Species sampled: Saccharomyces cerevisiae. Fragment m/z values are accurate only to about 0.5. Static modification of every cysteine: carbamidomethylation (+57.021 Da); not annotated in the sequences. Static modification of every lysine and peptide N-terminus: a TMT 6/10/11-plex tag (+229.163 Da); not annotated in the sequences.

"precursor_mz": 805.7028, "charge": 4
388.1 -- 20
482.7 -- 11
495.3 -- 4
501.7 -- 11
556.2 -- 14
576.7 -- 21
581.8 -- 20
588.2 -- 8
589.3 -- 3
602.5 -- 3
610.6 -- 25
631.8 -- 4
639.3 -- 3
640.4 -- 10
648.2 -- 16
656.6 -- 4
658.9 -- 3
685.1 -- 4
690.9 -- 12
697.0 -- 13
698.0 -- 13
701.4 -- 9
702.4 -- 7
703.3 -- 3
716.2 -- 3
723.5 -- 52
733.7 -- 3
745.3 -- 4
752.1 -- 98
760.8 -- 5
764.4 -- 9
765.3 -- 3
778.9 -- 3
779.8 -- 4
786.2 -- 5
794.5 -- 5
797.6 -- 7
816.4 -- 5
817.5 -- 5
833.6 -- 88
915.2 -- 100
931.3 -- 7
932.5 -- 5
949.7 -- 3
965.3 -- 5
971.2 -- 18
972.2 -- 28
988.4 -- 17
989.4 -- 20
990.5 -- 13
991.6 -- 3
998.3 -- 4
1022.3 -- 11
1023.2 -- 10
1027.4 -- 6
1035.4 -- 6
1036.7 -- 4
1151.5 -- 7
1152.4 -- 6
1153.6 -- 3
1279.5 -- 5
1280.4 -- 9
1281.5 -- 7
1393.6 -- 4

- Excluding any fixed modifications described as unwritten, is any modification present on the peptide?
  Negative.

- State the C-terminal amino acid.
  The residue is lysine (K).

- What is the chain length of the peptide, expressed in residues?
  The peptide is 20 residues long.

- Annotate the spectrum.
  581.8 = y4++; 588.2 = b3+; 589.3 = b3+ M+1; 640.4 = b9++; 690.9 = y12+++; 697.0 = b10++; 701.4 = b4+; 733.7 = y2+; 816.4 = b5+; 931.3 = b6+; 971.2 = y11++; 988.4 = b7+; 1035.4 = y12++; 1151.5 = b8+; 1152.4 = b8+ M+1; 1279.5 = b9+

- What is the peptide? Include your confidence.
  VCVLDDGYQIYYGPADKAKK (prob. 0.99)

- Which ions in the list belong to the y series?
  y2, y4, y11 and y12.

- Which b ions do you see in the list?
  b3, b4, b5, b6, b7, b8, b9 and b10.